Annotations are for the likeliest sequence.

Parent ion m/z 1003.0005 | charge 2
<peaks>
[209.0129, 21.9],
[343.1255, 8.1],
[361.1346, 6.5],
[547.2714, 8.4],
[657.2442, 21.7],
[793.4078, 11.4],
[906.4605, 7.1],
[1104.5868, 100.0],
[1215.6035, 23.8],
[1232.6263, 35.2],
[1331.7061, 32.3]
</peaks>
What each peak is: b4-H2O+ (343.1255), b4+ (361.1346), y5+ (547.2714), b8-NH3+ (657.2442), y7+ (793.4078), y10+ (1104.5868), y12+ (1331.7061)
Call: SESGANGAVQPTLFVEAAEK
Assignment confidence: 90%
PTMs: none
Molecular formula: C86H137N23O32
Theoretical neutral mass: 2003.9800 Da
Error: +3.2 ppm
Explained intensity: 68%
Measured neutral mass: 2003.986 Da
Stretches of unproven order: S1-G4, A5-A8, V9-Q10, P11-L13, F14-V15, E16-K20

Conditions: The analysed material came from Burkholderia sp. H5.7(2011). Peptides were produced with trypsin as the protease. These spectra were measured on Q Exactive.